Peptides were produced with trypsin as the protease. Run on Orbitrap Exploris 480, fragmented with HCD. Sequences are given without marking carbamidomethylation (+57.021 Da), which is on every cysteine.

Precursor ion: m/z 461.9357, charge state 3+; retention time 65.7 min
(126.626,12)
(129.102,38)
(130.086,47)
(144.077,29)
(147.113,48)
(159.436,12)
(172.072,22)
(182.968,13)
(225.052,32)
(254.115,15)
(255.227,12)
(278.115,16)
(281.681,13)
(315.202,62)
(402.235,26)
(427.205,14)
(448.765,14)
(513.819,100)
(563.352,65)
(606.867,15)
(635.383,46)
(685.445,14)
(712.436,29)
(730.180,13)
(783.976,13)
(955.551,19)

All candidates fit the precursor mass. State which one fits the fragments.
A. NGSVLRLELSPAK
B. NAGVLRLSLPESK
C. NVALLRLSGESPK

A, which is NGSVLRLELSPAK. Matched b and y fragment ions: 8 for A, 2 for B and 2 for C.

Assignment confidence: 0.99
Annotation: 129.10 is y1-18, 130.09 is y1-17, 144.08 is a2, 147.11 is y1, 172.07 is b2, 315.20 is y3, 402.24 is y4, 448.77 is y8-17^2, 513.82 is y9^2, 563.35 is y10^2, 606.87 is y11^2, 635.38 is y12^2